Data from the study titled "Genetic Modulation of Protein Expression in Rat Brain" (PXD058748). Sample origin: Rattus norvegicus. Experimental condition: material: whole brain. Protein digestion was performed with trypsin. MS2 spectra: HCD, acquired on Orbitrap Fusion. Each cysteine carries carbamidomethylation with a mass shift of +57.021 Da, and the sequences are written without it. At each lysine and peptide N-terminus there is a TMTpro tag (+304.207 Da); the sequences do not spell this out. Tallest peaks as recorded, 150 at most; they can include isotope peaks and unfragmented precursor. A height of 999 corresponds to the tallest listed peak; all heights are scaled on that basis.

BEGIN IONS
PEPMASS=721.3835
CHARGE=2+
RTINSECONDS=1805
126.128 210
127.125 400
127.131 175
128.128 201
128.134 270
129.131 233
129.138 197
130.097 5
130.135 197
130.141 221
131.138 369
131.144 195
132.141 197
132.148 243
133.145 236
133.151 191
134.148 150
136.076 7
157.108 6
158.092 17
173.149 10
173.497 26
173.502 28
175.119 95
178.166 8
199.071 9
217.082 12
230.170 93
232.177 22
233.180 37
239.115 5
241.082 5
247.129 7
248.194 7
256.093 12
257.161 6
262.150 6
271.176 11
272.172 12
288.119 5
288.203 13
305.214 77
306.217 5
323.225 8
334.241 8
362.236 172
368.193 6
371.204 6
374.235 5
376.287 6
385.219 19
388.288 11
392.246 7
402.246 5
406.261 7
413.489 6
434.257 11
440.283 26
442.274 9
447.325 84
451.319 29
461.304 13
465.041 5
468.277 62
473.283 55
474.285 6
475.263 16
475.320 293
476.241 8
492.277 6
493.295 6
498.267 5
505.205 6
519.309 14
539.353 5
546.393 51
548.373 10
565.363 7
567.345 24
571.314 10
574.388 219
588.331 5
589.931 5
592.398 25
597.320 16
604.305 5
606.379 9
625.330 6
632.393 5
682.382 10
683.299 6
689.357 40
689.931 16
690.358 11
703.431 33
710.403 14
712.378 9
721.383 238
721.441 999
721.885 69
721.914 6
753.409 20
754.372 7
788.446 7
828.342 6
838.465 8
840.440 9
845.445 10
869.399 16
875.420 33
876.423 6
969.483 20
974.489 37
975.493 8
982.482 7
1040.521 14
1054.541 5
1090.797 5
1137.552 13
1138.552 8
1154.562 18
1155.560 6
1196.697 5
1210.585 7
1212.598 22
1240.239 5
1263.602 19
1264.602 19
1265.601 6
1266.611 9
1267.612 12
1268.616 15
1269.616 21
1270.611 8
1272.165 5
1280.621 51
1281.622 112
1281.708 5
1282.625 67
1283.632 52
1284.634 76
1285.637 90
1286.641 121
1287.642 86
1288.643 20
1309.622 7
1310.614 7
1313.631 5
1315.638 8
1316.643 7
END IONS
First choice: YVGESEANIR
Est. probability: 99%
Matched intensity: 57% | Backbone bonds with an ion: 8 of 9 | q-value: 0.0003 | Protein: Vesicle-fusing ATPase (Nsf, Q9QUL6) | Protein's organism: Rattus norvegicus | Precursor neutral mass: 1440.752 Da | Order not fixed by the main ion series: G3-E4
Fragment assignments:
126.128 → reporter
127.125 → reporter
127.131 → reporter
128.128 → reporter
128.134 → reporter
129.131 → reporter
129.138 → reporter
130.135 → reporter
130.141 → reporter
131.138 → reporter
131.144 → reporter
132.141 → reporter
132.148 → reporter
133.145 → reporter
133.151 → reporter
134.148 → reporter
136.076 → imm Y
157.108 → y1-H2O
158.092 → y1-NH3
175.119 → y1
271.176 → y2-NH3
288.203 → y2
305.214 → whole tag
306.217 → whole tag+i
385.219 → y3-NH3
402.246 → y3
440.283 → a1
468.277 → b1
473.283 → y4
474.285 → y4+i
539.353 → a2
567.345 → b2
689.357 → y6
690.358 → y6+i
712.378 → precursor-H2O(2+)
721.383 → precursor(2+)
721.885 → precursor(2+)+i
753.409 → b4
840.440 → b5
875.420 → y8
876.423 → y8+i
969.483 → b6
974.489 → y9
975.493 → y9+i
1040.521 → b7
1154.562 → b8
1155.560 → b8+i